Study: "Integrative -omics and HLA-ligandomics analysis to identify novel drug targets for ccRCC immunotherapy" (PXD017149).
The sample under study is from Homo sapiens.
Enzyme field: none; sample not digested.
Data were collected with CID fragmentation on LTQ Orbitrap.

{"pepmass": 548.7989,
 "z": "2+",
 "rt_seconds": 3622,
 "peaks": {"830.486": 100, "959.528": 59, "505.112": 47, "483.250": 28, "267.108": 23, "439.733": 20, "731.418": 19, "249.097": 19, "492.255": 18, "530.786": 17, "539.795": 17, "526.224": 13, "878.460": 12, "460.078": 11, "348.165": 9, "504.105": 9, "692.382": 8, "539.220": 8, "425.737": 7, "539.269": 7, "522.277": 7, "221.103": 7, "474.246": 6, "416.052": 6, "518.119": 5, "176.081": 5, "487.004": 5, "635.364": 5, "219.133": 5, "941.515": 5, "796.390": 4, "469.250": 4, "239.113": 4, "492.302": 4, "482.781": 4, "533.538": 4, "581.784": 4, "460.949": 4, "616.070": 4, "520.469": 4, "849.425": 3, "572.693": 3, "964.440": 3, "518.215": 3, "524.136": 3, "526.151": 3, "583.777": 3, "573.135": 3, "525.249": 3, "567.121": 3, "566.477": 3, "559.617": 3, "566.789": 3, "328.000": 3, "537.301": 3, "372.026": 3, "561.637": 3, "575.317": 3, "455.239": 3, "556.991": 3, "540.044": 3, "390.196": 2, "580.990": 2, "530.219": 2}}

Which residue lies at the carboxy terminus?
The residue is leucine or isoleucine (L/I).

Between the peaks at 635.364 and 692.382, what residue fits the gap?
Between the peaks lies a gap of 57.018, matching glycine (G), for which the residue mass is 57.021.

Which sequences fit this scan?
HEVRIGWSL [very high, 99%]

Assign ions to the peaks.
y7 830.486 | y8 959.528 | b8 2+ 483.250 | b2 267.108 | b7 2+ 439.733 | y6 731.418 | b2-H2O 249.097 | parent-H2O 2+ 539.795 | b7 878.460 | b3-H2O 348.165 | b6 692.382 | b4 522.277 | b8-H2O 2+ 474.246 | b5 635.364 | y2 219.133 | y8-H2O 941.515 | a2 239.113 | y5 575.317